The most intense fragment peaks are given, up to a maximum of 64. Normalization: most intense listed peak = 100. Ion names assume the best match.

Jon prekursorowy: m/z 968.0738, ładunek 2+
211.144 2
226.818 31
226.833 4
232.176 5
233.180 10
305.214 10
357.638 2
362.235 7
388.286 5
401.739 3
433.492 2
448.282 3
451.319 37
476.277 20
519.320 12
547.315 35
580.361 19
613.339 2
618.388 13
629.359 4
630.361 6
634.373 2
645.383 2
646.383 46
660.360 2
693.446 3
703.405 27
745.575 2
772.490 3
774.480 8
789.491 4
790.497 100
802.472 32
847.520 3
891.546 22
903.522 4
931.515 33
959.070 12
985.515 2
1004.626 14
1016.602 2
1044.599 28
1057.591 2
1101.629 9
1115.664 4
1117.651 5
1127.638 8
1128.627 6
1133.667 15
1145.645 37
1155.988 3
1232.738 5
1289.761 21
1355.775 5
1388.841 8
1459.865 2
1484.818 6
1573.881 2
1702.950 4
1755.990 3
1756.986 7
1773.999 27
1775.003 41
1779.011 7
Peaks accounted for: 451.32 (y1) | 580.36 (y2) | 693.45 (y3) | 790.50 (y4) | 891.55 (y5) | 1004.63 (y6) | 1133.67 (y7) | 1232.74 (y8) | 1289.76 (y9) | 645.38 (y9++) | 1388.84 (y10) | 1459.87 (y11) | 362.24 (b1) | 476.28 (b2) | 547.32 (b3) | 646.38 (b4) | 703.41 (b5) | 802.47 (b6) | 931.52 (b7) | 1044.60 (b8) | 1145.65 (b9) | 1355.78 (b11) | 1484.82 (b12) | 772.49 (y4-H2O) | 1115.66 (y7-H2O) | 629.36 (b4-NH3) | 1127.64 (b9-H2O) | 1128.63 (b9-NH3) | 448.28 (a2) | 519.32 (a3) | 618.39 (a4) | 774.48 (a6) | 903.52 (a7) | 1016.60 (a8) | 1117.65 (a9) | 959.07 (parent-H2O++) | 211.14 (PL internal) | 305.21 (intact tag)
Call: (+304.21)-GNAVGVELTPLEK(+304.21)
Estimated probability: 99%
Modifications: a TMTpro tag on the N-terminus and a TMTpro tag on K13
Elemental formula: C74[13C]14H149N17[15N]4O26
Matched intensity: 77%
Backbone bonds with an ion: 12 of 12
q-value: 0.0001
Precursor neutral mass: 1934.133 Da
Residues whose order the peaks leave open: none

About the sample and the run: The enzyme used for digestion was trypsin. Mass spectrometer: Orbitrap Fusion Lumos.